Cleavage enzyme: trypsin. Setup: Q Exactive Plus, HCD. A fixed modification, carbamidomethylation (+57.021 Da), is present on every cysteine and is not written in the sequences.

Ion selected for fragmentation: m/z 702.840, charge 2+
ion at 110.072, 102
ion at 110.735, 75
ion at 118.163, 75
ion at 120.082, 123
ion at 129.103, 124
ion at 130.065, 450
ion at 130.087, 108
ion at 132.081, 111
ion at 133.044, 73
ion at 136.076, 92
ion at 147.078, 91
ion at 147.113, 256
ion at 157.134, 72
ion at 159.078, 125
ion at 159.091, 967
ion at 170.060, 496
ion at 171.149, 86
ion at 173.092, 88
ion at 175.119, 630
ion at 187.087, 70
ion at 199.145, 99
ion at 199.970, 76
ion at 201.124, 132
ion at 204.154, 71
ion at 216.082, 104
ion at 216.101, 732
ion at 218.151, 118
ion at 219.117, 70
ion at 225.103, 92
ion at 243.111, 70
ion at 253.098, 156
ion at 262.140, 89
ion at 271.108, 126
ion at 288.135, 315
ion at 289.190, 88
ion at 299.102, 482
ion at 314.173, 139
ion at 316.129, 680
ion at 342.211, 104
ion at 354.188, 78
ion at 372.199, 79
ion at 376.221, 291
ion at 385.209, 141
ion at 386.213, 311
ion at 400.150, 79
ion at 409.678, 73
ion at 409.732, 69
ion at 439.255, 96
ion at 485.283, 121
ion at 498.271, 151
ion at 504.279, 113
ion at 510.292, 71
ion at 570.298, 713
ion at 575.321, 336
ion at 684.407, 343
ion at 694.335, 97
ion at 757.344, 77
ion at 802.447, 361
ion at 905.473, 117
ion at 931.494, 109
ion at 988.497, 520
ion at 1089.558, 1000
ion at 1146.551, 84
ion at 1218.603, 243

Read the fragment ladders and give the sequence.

Precursor: m/z 702.840; charge: 2+; neutral mass: 1403.665 Da.

Start at 19.018 (water plus a proton) and follow the y series from the C-terminus:
y1 147.113: +128.095 = K
y2 218.151: +71.038 = A
y3 289.190: +71.039 = A
y4 376.221: +87.031 = S
y5 504.279: +128.058 = Q
y6 575.321: +71.042 = A
y8 802.447: +227.126 = a gap that may be A + R, or L/I + N, or Q + V (this step gives no order)
y9 931.494: +129.047 = E
y10 988.497: +57.003 = G
y11 1089.558: +101.061 = T
y12 1218.603: +129.045 = E
Step from the last y ion to MH+: 186.07 = W

That gives WETGE[227.126 Da]AQSAAK; these steps do not settle the rest.

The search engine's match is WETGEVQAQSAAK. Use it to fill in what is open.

- VQ: calculated 227.127, observed 227.126
Calculated mass 1403.668 Da; observed 1403.665 Da.

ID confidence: almost certain, 99%
Identified fragments: 129.103: y1-H2O, 130.087: y1-NH3, 147.113: y1, 159.078: internal TG, 159.091: imm(W), 201.124: y2-NH3, 216.101: internal QS, 218.151: y2, 288.135: a2, 289.190: y3, 316.129: b2, 376.221: y4, 504.279: y5, 575.321: y6, 694.335: precursor-NH3^2, 802.447: y8, 931.494: y9, 988.497: y10, 1089.558: y11, 1218.603: y12